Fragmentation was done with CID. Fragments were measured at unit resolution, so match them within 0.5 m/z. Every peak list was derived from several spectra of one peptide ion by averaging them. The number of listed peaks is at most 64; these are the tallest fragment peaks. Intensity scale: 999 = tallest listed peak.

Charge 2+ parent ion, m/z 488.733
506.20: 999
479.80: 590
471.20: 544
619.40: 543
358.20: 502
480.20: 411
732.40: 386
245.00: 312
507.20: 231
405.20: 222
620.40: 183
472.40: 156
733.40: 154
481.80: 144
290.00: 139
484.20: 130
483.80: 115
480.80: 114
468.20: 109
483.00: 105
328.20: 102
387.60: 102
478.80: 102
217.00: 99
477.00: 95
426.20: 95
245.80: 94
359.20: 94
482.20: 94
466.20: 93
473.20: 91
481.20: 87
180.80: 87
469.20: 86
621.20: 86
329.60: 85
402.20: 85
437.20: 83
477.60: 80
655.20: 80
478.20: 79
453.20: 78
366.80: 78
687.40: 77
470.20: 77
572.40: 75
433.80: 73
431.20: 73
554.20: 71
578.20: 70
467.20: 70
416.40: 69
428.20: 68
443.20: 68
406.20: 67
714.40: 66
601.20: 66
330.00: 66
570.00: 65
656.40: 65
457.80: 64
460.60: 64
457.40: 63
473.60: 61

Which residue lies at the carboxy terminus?
It is arginine (R).

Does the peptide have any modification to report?
No modifications to list.

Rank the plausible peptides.
DELLTDDR [almost certain, 99%]

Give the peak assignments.
y4 = 506.20; precursor-H2O^2+ = 479.80; b4 = 471.20; y5 = 619.40; b3 = 358.20; y6 = 732.40; b2 = 245.00; y4 13C = 507.20; y3 = 405.20; y5 13C = 620.40; b4 13C = 472.40; y6 13C = 733.40; y2 = 290.00; a2 = 217.00; b3 13C = 359.20; b4-H2O = 453.20; y6^2+ = 366.80; b6 = 687.40; b5 = 572.40; y7^2+ = 431.20; b5-H2O = 554.20; a4 = 443.20; y3 13C = 406.20; y6-H2O = 714.40; y5-H2O = 601.20

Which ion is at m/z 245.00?
m/z 245.00 is b2: the first 2 residues (DE), charge 1+.